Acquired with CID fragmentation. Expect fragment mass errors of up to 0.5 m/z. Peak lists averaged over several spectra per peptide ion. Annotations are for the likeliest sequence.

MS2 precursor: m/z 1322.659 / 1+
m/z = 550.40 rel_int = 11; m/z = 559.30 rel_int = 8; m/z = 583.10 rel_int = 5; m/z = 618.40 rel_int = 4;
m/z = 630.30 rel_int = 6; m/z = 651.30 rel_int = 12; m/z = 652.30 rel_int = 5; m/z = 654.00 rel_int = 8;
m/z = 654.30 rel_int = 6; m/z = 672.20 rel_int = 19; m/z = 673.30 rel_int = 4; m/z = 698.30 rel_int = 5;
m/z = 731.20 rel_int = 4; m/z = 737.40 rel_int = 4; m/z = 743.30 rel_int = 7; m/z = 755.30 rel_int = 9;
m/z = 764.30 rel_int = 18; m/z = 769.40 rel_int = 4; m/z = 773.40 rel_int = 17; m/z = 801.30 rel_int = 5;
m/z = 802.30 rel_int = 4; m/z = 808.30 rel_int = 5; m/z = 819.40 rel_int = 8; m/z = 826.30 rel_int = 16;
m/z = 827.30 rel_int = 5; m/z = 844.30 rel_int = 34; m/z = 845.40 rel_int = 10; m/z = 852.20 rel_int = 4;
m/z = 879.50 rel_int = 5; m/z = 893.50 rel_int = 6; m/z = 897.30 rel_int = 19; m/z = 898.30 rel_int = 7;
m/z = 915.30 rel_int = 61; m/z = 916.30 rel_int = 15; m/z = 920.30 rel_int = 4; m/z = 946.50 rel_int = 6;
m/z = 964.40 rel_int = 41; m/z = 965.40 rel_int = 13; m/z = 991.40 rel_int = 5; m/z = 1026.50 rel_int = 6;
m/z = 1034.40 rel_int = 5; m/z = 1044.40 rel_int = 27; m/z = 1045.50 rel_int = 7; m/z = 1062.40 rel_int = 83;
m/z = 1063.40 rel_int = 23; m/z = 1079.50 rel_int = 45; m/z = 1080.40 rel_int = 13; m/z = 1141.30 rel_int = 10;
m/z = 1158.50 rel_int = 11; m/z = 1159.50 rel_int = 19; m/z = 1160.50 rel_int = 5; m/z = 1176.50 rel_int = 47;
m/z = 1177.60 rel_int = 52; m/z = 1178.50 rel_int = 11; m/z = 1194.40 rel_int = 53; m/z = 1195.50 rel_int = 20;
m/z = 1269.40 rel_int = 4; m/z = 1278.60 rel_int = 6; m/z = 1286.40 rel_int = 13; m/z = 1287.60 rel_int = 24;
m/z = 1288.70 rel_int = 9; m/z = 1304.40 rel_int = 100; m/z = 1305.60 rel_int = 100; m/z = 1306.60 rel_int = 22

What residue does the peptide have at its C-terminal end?
It is lysine (K).

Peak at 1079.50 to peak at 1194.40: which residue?
Measured gap 114.90 versus residue mass 115.03: a match to aspartate (D).

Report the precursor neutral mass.
By the relation M = (m/z − 1.00728) × 1, M is 1321.652 Da.

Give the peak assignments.
651.30 -> y6+, 652.30 -> y6+ M+1, 672.20 -> b6+, 673.30 -> b6+ M+1, 755.30 -> b7-H2O+, 764.30 -> y7+, 773.40 -> b7+, 826.30 -> b8-H2O+, 827.30 -> b8-H2O+ M+1, 844.30 -> b8+, 845.40 -> b8+ M+1, 897.30 -> b9-H2O+, 898.30 -> b9-H2O+ M+1, 915.30 -> b9+, 916.30 -> b9+ M+1, 964.40 -> y9+, 965.40 -> y9+ M+1, 1044.40 -> b10-H2O+, 1045.50 -> b10-H2O+ M+1, 1062.40 -> b10+, 1063.40 -> b10+ M+1, 1079.50 -> y10+, 1080.40 -> y10+ M+1, 1158.50 -> b11-H2O+, 1176.50 -> b11+, 1194.40 -> y11+, 1195.50 -> y11+ M+1, 1304.40 -> parent-H2O+

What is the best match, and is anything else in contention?
KDDAELTAAFNK
How sure: firm, 99%

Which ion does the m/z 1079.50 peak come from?
The ion y10+ gives the peak at m/z 1079.50; it corresponds to the last 10 residues (DAELTAAFNK), charge 1+.